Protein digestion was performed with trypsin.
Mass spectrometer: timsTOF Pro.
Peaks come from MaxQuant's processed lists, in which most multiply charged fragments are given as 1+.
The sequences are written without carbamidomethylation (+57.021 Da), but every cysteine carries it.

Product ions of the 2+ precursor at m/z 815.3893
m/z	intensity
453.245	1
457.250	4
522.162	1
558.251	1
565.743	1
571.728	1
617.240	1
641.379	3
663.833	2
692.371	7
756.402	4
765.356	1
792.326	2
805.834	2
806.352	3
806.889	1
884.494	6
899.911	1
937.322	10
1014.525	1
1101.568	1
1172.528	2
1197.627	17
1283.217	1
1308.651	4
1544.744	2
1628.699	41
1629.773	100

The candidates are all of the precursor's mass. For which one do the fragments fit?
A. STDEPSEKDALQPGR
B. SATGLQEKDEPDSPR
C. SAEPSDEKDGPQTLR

A
In terms of matched b and y ions, the counts are 7 for A, 0 for B and 0 for C.

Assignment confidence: 99%
Annotation: 457.25 y4; 641.38 y6 +AL; 756.40 y7 +D; 884.49 y8 +K; 1197.63 y11 +PSE; 663.83 y12(2+) +E; 617.24 b6; 1308.65 y12-H2O; 806.89 precursor-NH3(2+); 1629.77 precursor